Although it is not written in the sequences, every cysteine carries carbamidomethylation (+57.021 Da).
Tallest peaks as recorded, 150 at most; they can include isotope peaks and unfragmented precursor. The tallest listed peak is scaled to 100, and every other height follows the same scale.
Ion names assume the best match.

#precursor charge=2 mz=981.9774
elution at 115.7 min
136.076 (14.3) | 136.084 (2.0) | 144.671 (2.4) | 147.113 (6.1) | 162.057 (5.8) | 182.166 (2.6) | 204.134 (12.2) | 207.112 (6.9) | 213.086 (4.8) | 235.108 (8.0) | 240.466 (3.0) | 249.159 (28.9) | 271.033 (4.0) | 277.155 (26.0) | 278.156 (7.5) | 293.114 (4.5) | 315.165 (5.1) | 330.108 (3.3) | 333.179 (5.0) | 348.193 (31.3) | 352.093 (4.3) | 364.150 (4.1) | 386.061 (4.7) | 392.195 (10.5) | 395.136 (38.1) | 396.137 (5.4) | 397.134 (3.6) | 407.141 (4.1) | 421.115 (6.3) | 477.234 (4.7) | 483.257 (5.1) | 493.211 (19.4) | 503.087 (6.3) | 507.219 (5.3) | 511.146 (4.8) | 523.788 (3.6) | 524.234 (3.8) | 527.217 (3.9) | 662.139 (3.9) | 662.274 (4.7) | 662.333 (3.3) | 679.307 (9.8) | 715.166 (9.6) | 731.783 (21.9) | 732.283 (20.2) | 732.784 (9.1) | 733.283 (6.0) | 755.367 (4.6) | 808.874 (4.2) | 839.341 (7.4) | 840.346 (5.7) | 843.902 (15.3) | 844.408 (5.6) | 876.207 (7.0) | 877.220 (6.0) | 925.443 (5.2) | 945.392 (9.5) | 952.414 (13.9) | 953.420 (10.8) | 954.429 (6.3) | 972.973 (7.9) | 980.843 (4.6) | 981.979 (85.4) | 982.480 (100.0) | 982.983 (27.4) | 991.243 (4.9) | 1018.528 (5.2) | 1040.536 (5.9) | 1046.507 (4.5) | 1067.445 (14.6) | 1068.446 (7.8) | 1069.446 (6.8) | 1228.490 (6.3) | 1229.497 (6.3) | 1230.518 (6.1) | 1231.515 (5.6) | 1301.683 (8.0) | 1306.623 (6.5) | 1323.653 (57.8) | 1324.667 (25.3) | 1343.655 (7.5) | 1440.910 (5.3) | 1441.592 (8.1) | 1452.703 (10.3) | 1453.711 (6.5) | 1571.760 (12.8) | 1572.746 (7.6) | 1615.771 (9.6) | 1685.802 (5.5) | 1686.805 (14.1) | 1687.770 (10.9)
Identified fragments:
147.113 y(1)+ +K
392.195 y(3)+ +NM
507.219 y(4)+ +D
1301.683 y(12)+
1452.703 y(13)+ +E(na)
1615.771 y(14)+ +Y
1686.805 y(15)+ +A
843.902 y(15)++
925.443 y(16)++ +Y
277.155 b(2)+ +LY
348.193 b(3)+ +A
662.274 b(5)+ +YE(na)
945.392 b(8)+ +PAD
1343.655 b(12)+
1571.760 b(14)+ +LD
1685.802 b(15)+ +N
249.159 a(2)+
972.973 parent-H2O++
981.979 parent++
136.076 Y immonium
278.156 b(2)+ isotope
844.408 y(15)++ isotope
982.480 parent++ isotope
982.983 parent++ 2nd isotope
1453.711 y(13)+ isotope
ID: LYAYEPADTALLLDNMK with a sodium ion in place of a proton (+21.982 Da) (unlocalised) - fairly high, 90%
Organism: Homo sapiens
Measured neutral mass: 1961.940 Da

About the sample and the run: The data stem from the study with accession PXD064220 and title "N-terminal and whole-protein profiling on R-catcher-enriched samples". Sample organism: Homo sapiens. Sample conditions: material: cell line lysate, R-catcher-enriched proteins; treatment: R-catcher pull-down (N-terminal arginylation binder); extract: whole-protein tryptic digest, high-pH RPLC fractionated; fraction: high-pH fraction 09. Digestion protease: trypsin. Instrument and fragmentation method: Q Exactive, HCD.